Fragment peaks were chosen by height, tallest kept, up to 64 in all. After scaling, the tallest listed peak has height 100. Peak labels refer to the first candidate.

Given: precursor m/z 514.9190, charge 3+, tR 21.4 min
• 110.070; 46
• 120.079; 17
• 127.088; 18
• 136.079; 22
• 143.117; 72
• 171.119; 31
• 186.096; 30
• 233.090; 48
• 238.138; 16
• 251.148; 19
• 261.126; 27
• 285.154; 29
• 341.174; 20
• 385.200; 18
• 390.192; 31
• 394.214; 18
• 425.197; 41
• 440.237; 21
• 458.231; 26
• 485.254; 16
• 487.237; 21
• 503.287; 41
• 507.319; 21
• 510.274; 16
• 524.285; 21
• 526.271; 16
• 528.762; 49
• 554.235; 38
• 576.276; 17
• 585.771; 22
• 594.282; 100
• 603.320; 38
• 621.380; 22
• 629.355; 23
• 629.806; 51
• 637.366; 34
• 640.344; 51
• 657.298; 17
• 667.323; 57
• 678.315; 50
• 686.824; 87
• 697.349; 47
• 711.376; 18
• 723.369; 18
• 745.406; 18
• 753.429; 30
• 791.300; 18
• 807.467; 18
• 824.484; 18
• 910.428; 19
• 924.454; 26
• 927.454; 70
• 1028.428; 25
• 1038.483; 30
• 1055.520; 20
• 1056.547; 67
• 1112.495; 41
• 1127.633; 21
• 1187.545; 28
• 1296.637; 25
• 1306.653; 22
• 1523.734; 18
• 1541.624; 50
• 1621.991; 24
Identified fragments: 390.19 [y3] | 503.29 [y4] | 640.34 [y5] | 753.43 [y6] | 824.48 [y7] | 927.45 [y8] | 1056.55 [y9] | 528.76 [y9^2+] | 1187.55 [y10] | 594.28 [y10^2+] | 629.81 [y11^2+] | 686.82 [y12^2+] | 171.12 [b2] | 285.15 [b3] | 487.24 [b5] | 807.47 [y7-17] | 910.43 [y8-17] | 1038.48 [y9-18] | 585.77 [y10-17^2+] | 678.32 [y12-17^2+] | 697.35 [b13-17^2+] | 143.12 [a2] | 251.15 [LH internal] | 425.20 [CALH internal] | 110.07 [imm(H)]
Assignment: GLNAMECALHLEKN
Estimated probability: 0.99
Runners-up: nothing close
Modifications: none; Explained intensity: 53%; Cleavages seen: 10 of 13; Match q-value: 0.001; Residues the ladder does not order: G1-L2, E12-N14

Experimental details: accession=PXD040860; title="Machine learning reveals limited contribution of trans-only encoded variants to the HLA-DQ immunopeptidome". Source organism: Homo sapiens. Sample details: run type: fraction series; strain: IHW09013; material: HLA-homozygous B lymphoblastoid cells; medium: RPMI with 15% fetal bovine serum and sodium pyruvate; extract: HLA-DQ-bound peptides (SPVL3 antibody affinity eluate); fraction: RP-HPLC fraction 22. The samples were not digested with a protease. Acquired on TripleTOF 5600.